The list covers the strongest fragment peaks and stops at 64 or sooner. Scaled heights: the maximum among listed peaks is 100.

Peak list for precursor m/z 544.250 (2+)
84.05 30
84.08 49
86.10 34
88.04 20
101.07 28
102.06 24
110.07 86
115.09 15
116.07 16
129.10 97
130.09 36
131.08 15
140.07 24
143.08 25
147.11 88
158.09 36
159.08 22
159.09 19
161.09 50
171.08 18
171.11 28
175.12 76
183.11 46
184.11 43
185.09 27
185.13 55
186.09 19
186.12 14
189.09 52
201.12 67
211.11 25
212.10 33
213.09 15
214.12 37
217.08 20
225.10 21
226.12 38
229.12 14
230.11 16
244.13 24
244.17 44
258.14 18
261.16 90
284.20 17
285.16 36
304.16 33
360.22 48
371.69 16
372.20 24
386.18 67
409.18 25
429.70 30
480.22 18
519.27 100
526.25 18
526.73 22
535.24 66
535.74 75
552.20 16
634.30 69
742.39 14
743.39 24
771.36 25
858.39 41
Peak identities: y1 175.12; y4 519.27; y5 634.30; y6 771.36; y6^2+ 386.18; y7 858.39; y7^2+ 429.70; y8^2+ 480.22; b2 230.11; y1-NH3 158.09; b2-H2O 212.10; b2-NH3 213.09; b5-NH3 552.20; a1 101.07; parent-H2O^2+ 535.24; parent-NH3^2+ 535.74; imm Q-NH3 84.05; imm D 88.04; imm H 110.07; imm W 159.09
Candidate sequences:
1. QTSHDGTWR [near certain]
Chemical formula: C45H66N16O16; Bonds covered: 6 of 8; Source protein: Disks large homolog 1 (dlg-1, G5ECY0); Protein positions: 159-167; Species: Caenorhabditis elegans; Residues the ladder does not order: G6-W8

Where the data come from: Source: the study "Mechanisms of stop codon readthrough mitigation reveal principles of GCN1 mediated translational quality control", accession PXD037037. Species listed for the study: Caenorhabditis elegans and Homo sapiens. The peptides result from digestion with trypsin. Acquisition: HCD on Q Exactive HF.